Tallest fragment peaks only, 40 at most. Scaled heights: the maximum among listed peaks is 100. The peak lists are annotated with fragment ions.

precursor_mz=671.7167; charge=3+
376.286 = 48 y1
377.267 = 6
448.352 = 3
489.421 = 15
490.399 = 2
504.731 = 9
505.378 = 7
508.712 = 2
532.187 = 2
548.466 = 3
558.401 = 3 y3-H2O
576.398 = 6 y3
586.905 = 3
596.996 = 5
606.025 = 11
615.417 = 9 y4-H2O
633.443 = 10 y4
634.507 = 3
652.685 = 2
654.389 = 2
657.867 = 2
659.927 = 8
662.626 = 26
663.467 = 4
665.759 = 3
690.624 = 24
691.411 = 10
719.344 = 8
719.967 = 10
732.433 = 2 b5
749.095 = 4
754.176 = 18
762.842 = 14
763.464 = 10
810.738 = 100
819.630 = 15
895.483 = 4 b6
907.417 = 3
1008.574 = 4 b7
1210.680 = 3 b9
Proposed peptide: (tmt)-VFANAYLSDLGGSIK(tmt)
Conf.: 90%
Mods: a TMT 6/10/11-plex tag on the N-terminus and a TMT 6/10/11-plex tag on K15
Mass error: -3.3 ppm
Backbone bonds with an ion: 7 of 14
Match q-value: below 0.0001
Species: Rattus norvegicus

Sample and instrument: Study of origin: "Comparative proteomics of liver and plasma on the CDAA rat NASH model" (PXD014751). The sample originates from Rattus norvegicus. Sample conditions: strain: Han Wistar (RjHan:WI); time: 12 weeks on diet; diet: CDAA and CSAA animals mixed in one TMT plex. Proteolysis was carried out with trypsin. Instrument used: Orbitrap Fusion Lumos. Fragmentation used: CID.